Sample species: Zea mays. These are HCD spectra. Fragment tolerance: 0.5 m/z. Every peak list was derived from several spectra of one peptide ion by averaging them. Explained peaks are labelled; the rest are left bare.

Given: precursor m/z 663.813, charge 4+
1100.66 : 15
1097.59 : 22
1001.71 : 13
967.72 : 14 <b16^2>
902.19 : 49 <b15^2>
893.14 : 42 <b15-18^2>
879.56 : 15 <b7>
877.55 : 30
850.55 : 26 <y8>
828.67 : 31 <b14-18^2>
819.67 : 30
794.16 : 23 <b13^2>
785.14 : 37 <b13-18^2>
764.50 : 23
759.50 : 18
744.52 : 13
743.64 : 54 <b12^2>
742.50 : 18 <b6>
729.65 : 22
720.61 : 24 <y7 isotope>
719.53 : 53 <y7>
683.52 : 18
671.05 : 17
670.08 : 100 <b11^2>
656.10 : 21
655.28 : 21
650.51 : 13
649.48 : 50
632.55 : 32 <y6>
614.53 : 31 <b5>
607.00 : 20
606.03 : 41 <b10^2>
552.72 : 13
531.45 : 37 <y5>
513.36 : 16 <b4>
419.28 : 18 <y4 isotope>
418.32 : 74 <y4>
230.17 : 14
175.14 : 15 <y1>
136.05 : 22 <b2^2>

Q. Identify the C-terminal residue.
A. Arginine, R.

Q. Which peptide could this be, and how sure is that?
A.
#1 RLQDTQHSEDQFTSEMSTLGSVR (0.99)

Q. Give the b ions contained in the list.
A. b2, b4, b5, b6, b7, b10, b11, b12, b13, b15 and b16.

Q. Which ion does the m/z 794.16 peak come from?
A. The annotation at m/z 794.16 is b13^2, which stands for the first 13 residues (RLQDTQHSEDQFT), charge 2+.

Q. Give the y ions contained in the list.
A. y1, y4, y5, y6, y7 and y8.

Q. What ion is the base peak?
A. You are looking at b11^2 at m/z 670.08, which corresponds to the first 11 residues (RLQDTQHSEDQ), charge 2+.